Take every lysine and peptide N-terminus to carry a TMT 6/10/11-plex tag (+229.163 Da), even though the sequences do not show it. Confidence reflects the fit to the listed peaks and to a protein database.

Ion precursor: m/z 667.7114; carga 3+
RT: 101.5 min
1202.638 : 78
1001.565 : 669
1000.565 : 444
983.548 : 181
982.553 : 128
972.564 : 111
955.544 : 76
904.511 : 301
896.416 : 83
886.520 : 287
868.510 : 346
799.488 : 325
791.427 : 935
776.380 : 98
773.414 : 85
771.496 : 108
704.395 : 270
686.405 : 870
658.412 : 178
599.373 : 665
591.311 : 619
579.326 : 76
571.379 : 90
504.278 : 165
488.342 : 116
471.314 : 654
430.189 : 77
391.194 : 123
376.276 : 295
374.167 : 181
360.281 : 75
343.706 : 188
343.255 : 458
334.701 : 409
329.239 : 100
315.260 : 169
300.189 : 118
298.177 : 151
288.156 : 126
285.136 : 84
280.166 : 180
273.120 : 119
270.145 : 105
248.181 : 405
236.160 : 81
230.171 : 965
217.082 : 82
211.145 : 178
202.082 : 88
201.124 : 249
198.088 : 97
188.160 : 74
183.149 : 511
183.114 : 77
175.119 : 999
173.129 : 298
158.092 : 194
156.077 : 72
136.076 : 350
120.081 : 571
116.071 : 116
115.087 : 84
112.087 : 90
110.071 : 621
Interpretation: IQQSLSNPLSISLTDR
Posterior probability: 0.99
Precursor mass error: +0.9 ppm
Explained intensity: 74%
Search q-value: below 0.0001
Source protein: Outer kinetochore KNL1 complex subunit KNL1 (KNL1, Q8NG31)
Residues: 573-588
Taxon: Homo sapiens
Neutral mass: 2000.112 Da
Residues the ladder does not order: T14-D15
Peaks accounted for:
y1: 175.119
y3: 391.194
y4: 504.278
y5: 591.311
y6: 704.395
y7: 791.427
y8: 904.511
y9: 1001.565
y11: 1202.638
b1: 343.255
b2: 471.314
b3: 599.373
b4: 686.405
b5: 799.488
b6: 886.520
b7: 1000.565
y1-NH3: 158.092
y2-NH3: 273.120
y3-NH3: 374.167
y7-H2O: 773.414
b6-H2O: 868.510
b7-H2O: 982.553
a1: 315.260
a3: 571.379
a4: 658.412
a5: 771.496
a7: 972.564
int(SL-CO): 173.129
int(SL-H2O): 183.114
int(PL-CO): 183.149
int(SL): 201.124
int(SN): 202.082
int(PL): 211.145
int(TD): 217.082
int(SLS-H2O): 270.145
int(PLS-H2O): 280.166
int(SLS): 288.156
int(PLS): 298.177
imm R-NH3: 112.087
whole tag: 230.171

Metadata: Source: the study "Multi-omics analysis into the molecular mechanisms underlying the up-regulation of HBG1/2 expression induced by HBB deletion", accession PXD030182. Sample: Homo sapiens. The proteins had been digested by trypsin. The instrument in this experiment was LTQ Orbitrap; ions were fragmented by HCD.